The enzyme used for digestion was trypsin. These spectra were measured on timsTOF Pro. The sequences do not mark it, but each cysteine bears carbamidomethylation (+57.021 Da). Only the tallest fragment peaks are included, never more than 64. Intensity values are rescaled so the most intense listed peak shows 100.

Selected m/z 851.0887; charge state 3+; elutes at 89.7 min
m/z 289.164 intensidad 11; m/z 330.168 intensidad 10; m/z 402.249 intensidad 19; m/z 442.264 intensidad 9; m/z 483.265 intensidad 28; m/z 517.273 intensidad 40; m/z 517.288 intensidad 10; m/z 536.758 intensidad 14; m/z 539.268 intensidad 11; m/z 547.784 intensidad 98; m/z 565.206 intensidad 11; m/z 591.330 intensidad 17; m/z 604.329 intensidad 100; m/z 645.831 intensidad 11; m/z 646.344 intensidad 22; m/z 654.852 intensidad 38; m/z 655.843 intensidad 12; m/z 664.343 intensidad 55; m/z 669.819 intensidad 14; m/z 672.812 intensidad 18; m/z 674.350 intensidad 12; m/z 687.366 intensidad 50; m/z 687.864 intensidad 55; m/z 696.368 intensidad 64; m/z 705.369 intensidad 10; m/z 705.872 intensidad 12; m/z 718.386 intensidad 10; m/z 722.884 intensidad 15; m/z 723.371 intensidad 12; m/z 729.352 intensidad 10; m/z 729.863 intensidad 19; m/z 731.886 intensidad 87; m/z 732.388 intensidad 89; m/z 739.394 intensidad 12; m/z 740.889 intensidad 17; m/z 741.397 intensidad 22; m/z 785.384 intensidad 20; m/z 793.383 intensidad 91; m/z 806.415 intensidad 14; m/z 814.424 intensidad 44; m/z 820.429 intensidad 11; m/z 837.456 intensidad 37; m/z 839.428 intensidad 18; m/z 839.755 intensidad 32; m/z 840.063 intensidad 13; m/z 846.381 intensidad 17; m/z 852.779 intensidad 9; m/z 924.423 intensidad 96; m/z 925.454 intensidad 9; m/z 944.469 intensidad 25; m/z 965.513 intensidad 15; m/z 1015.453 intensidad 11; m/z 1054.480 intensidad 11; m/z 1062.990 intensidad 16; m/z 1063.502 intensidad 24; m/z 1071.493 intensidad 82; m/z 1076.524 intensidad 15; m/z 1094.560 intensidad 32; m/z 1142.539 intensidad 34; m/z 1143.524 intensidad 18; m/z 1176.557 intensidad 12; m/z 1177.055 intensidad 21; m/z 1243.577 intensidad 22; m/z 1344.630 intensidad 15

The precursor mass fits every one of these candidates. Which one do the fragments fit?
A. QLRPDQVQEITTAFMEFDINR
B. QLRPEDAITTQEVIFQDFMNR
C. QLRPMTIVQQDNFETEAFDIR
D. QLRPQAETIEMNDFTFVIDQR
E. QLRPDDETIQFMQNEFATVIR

QLRPDQVQEITTAFMEFDINR, candidate A.

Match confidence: secure
Assignments:
  289.164 y2
  402.249 y3
  483.265 b8²⁺
  517.273 y4
  539.268 b9-NH3²⁺
  547.784 b9²⁺
  604.329 b10²⁺
  646.344 b11-NH3²⁺
  654.852 b11²⁺
  664.343 y5
  672.812 y11²⁺
  696.368 b12-H2O²⁺
  705.369 b12²⁺
  705.872 b12²⁺ iso1
  729.352 y12²⁺
  731.886 b13-H2O²⁺
  732.388 b13-NH3²⁺
  740.889 b13²⁺
  741.397 b13²⁺ iso1
  793.383 y6
  814.424 b14²⁺
  820.429 b7-NH3
  837.456 b7
  924.423 y7
  944.469 b16²⁺
  965.513 b8
  1054.480 y8-NH3
  1071.493 y8
  1094.560 b9
  1142.539 y9
  1243.577 y10
  1344.630 y11